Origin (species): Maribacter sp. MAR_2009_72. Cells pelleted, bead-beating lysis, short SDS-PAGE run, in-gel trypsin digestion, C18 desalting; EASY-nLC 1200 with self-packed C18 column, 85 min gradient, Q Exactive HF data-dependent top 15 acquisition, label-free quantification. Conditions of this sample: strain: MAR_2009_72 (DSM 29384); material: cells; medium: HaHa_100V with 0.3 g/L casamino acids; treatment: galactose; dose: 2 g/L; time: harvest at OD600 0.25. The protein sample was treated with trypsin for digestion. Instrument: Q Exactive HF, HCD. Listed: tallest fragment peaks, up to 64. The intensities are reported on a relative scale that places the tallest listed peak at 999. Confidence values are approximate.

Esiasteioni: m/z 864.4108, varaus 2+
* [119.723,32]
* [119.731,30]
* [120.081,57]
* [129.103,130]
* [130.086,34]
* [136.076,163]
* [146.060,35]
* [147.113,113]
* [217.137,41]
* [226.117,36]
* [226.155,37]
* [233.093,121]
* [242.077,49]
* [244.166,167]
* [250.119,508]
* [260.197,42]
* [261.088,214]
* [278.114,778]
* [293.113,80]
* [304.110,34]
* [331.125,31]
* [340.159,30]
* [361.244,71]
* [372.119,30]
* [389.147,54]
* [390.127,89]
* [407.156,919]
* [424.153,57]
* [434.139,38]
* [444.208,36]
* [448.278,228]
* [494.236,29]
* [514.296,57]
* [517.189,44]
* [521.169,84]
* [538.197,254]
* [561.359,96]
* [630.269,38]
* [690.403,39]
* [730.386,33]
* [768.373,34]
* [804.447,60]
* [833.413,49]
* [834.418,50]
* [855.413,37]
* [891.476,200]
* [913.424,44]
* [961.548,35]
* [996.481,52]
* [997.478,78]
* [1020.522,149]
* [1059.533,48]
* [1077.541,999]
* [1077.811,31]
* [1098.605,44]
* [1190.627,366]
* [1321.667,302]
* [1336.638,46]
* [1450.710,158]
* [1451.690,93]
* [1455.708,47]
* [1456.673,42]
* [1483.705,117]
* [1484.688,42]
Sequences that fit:
1. NYEMIGESNEISTIK | 0.99
Modified residues: none; Molecular formula: C73H118N18O28S; Calculated monoisotopic mass: 1726.8084 Da; Precursor mass error: -0.8 ppm; Matched intensity: 78%; Neutral mass: 1726.807 Da
Assignments: 129.103 [y1-H2O] | 130.086 [y1-NH3] | 136.076 [Y immonium] | 147.113 [y1] | 250.119 [a2] | 260.197 [y2] | 261.088 [b2-NH3] | 278.114 [b2] | 293.113 [int(YE)] | 331.125 [int(ESN)] | 361.244 [y3] | 389.147 [b3-H2O] | 390.127 [b3-NH3] | 407.156 [b3] | 424.153 [int(YEM)] | 444.208 [int(SNEI)] | 448.278 [y4] | 521.169 [b4-NH3] | 538.197 [b4] | 561.359 [y5] | 690.403 [y6] | 804.447 [y7] | 855.413 [precursor-H2O++] | 891.476 [y8] | 1020.522 [y9] | 1059.533 [y10-H2O] | 1077.541 [y10] | 1190.627 [y11] | 1321.667 [y12] | 1450.710 [y13]